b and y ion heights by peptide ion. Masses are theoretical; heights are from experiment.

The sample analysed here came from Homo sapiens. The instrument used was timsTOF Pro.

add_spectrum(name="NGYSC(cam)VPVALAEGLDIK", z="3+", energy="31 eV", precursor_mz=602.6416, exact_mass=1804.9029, peaks={260.197: (28, "y(2)"), 335.135: (100, "b(3)"), 375.224: (40, "y(3)"), 422.167: (82, "b(4)"), 465.269: (7, "y(9)^2+"), 488.308: (19, "y(4)"), 545.329: (56, "y(5)"), 563.329: (68, "y(11)^2+"), 582.198: (45, "b(5)"), 674.372: (75, "y(6)"), 681.266: (59, "b(6)"), 745.409: (58, "y(7)"), 778.319: (50, "b(7)"), 846.437: (51, "y(16)^2+"), 858.493: (51, "y(8)"), 877.387: (18, "b(8)"), 929.530: (39, "y(9)"), 948.424: (30, "b(9)"), 1028.599: (76, "y(10)"), 1061.508: (31, "b(10)"), 1125.651: (38, "y(11)")})

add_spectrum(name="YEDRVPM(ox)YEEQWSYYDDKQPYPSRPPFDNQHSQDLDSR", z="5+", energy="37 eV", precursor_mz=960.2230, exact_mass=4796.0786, peaks={262.151: (34, "y(2)"), 408.140: (72, "b(3)"), 490.262: (65, "y(4)"), 543.252: (60, "y(9)^2+"), 564.241: (100, "b(4)"), 600.255: (75, "b(9)^2+"), 600.274: (53, "y(10)^2+"), 605.289: (56, "y(5)"), 663.310: (75, "b(5)"), 664.777: (78, "b(10)^2+"), 728.806: (54, "b(11)^2+"), 733.348: (61, "y(6)"), 760.362: (24, "b(6)"), 820.380: (95, "y(7)"), 821.846: (77, "b(12)^2+"), 828.374: (72, "y(14)^2+"), 907.398: (30, "b(7)"), 957.438: (49, "y(8)"), 998.467: (27, "y(17)^2+"), 1070.461: (43, "b(8)"), 1085.497: (64, "y(9)"), 1128.525: (74, "y(19)^2+")})

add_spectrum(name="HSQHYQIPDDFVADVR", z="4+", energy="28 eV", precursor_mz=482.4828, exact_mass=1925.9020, peaks={274.187: (32, "y(2)"), 353.157: (26, "b(3)"), 389.214: (47, "y(3)"), 391.172: (100, "b(6)^2+"), 447.714: (42, "b(7)^2+"), 460.251: (58, "y(4)"), 490.216: (40, "b(4)"), 559.320: (30, "y(5)"), 611.268: (40, "b(10)^2+"), 653.279: (54, "b(5)"), 706.388: (28, "y(6)"), 734.336: (15, "b(12)^2+"), 781.338: (9, "b(6)"), 894.422: (32, "b(7)"), 895.429: (29, "y(15)^2+"), 1106.501: (16, "b(9)"), 1221.528: (37, "b(10)"), 1368.597: (16, "b(11)")})

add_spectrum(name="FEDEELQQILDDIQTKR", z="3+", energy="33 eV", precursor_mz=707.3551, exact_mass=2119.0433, peaks={277.118: (67, "b(2)"), 303.214: (51, "y(2)"), 392.145: (70, "b(3)"), 404.262: (73, "y(3)"), 438.233: (50, "y(7)^2+"), 494.775: (100, "y(8)^2+"), 521.188: (34, "b(4)"), 532.320: (64, "y(4)"), 551.317: (49, "y(9)^2+"), 615.346: (48, "y(10)^2+"), 645.404: (55, "y(5)"), 650.230: (33, "b(5)"), 679.375: (68, "y(11)^2+"), 735.917: (91, "y(12)^2+"), 760.431: (62, "y(6)"), 763.314: (49, "b(6)"), 800.439: (34, "y(13)^2+"), 864.960: (89, "y(14)^2+"), 875.458: (48, "y(7)"), 891.373: (22, "b(7)"), 922.473: (44, "y(15)^2+"), 986.995: (22, "y(16)^2+"), 988.542: (55, "y(8)"), 1019.432: (17, "b(8)"), 1101.626: (41, "y(9)"), 1229.685: (7, "y(10)"), 1357.743: (12, "y(11)")})

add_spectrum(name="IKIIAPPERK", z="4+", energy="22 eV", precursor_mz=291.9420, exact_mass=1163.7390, peaks={303.214: (100, "y(2)"), 313.685: (72, "y(5)^2+"), 355.270: (63, "b(3)"), 432.257: (67, "y(3)"), 468.354: (53, "b(4)"), 529.309: (70, "y(4)"), 539.392: (70, "b(5)"), 626.362: (58, "y(5)")})

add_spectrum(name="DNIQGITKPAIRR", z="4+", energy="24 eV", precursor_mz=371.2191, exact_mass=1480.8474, peaks={230.077: (29, "b(2)"), 306.701: (15, "y(5)^2+"), 331.220: (22, "y(2)"), 343.161: (17, "b(3)"), 370.748: (42, "y(6)^2+"), 421.272: (21, "y(7)^2+"), 444.304: (17, "y(3)"), 477.814: (36, "y(8)^2+"), 506.325: (57, "y(9)^2+"), 515.341: (23, "y(4)"), 519.783: (5, "b(10)^2+"), 570.354: (21, "y(10)^2+"), 612.394: (100, "y(5)"), 740.489: (16, "y(6)"), 841.537: (12, "y(7)")})

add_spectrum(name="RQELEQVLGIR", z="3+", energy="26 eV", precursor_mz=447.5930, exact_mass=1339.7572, peaks={285.167: (26, "b(2)"), 345.224: (45, "y(3)"), 414.210: (16, "b(3)"), 458.309: (85, "y(4)"), 527.288: (42, "b(9)^2+"), 527.294: (28, "b(4)"), 557.377: (100, "y(5)"), 656.336: (41, "b(5)"), 685.436: (20, "y(6)"), 784.395: (40, "b(6)"), 814.478: (20, "y(7)"), 883.463: (34, "b(7)")})

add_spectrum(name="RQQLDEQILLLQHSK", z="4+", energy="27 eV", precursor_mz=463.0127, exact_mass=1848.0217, peaks={285.167: (100, "b(2)"), 371.204: (27, "y(3)"), 413.226: (48, "b(3)"), 476.303: (61, "y(8)^2+"), 499.262: (29, "y(4)"), 612.346: (43, "y(5)"), 641.337: (46, "b(5)"), 725.430: (32, "y(6)"), 770.379: (29, "b(6)"), 838.515: (35, "y(7)")})

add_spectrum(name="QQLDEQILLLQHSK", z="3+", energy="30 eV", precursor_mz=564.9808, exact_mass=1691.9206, peaks={234.145: (53, "y(2)"), 363.219: (58, "y(6)^2+"), 370.208: (66, "b(3)"), 371.204: (55, "y(3)"), 485.235: (38, "b(4)"), 499.262: (35, "y(4)"), 540.332: (42, "y(9)^2+"), 612.346: (100, "y(5)"), 614.278: (29, "b(5)"), 662.367: (90, "y(11)^2+"), 718.909: (38, "y(12)^2+"), 725.430: (59, "y(6)"), 742.337: (48, "b(6)"), 838.515: (72, "y(7)"), 855.421: (47, "b(7)"), 951.599: (46, "y(8)"), 968.505: (43, "b(8)")})

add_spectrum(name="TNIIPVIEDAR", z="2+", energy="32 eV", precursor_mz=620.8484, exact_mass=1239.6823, peaks={216.098: (20, "b(2)"), 246.156: (10, "y(2)"), 329.182: (33, "b(3)"), 361.183: (19, "y(3)"), 442.266: (10, "b(4)"), 490.226: (12, "y(4)"), 539.319: (11, "b(5)"), 603.310: (10, "y(5)"), 702.378: (13, "y(6)"), 799.431: (100, "y(7)"), 912.515: (9, "y(8)"), 1025.599: (8, "y(9)")})

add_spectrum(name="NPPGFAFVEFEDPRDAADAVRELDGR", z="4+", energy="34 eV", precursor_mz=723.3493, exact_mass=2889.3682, peaks={232.140: (83, "y(2)"), 366.177: (59, "b(4)"), 458.254: (48, "y(8)^2+"), 460.251: (6, "y(4)"), 513.246: (51, "b(5)"), 515.767: (65, "y(9)^2+"), 586.805: (63, "y(11)^2+"), 589.294: (35, "y(5)"), 731.351: (19, "b(7)"), 770.895: (53, "y(14)^2+"), 828.408: (35, "y(15)^2+"), 830.420: (56, "b(8)"), 844.464: (100, "y(7)"), 959.462: (40, "b(9)"), 966.464: (44, "y(17)^2+"), 1030.985: (59, "y(18)^2+"), 1216.069: (8, "b(22)^2+")})

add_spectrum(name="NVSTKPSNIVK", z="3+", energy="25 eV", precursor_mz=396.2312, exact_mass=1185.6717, peaks={329.200: (72, "y(6)^2+"), 473.308: (65, "y(4)"), 487.287: (100, "y(9)^2+"), 560.340: (46, "y(5)"), 657.393: (57, "y(6)"), 785.488: (50, "y(7)")})

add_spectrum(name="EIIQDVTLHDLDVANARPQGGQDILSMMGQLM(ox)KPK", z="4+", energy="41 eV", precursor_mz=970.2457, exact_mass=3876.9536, peaks={243.134: (100, "b(2)"), 356.218: (42, "b(3)"), 474.754: (35, "y(8)^2+"), 519.296: (74, "y(4)"), 540.274: (47, "y(9)^2+"), 583.790: (53, "y(10)^2+"), 599.304: (55, "b(5)"), 632.380: (56, "y(5)"), 696.854: (70, "b(12)^2+"), 698.372: (51, "b(6)"), 760.439: (20, "y(6)"), 817.460: (91, "y(7)"), 948.501: (13, "y(8)"), 952.497: (60, "b(17)^2+"), 1079.541: (27, "y(9)"), 1101.563: (33, "y(20)^2+"), 1166.573: (33, "y(10)"), 1300.159: (46, "b(24)^2+")})

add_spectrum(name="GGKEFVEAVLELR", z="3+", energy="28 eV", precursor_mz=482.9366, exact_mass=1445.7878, peaks={288.203: (60, "y(2)"), 372.188: (51, "b(4)"), 417.246: (26, "y(3)"), 519.256: (100, "b(5)"), 530.330: (19, "y(4)"), 580.303: (25, "b(11)^2+"), 618.325: (67, "b(6)"), 629.398: (86, "y(5)"), 700.435: (58, "y(6)"), 747.367: (61, "b(7)"), 818.404: (56, "b(8)"), 829.478: (31, "y(7)")})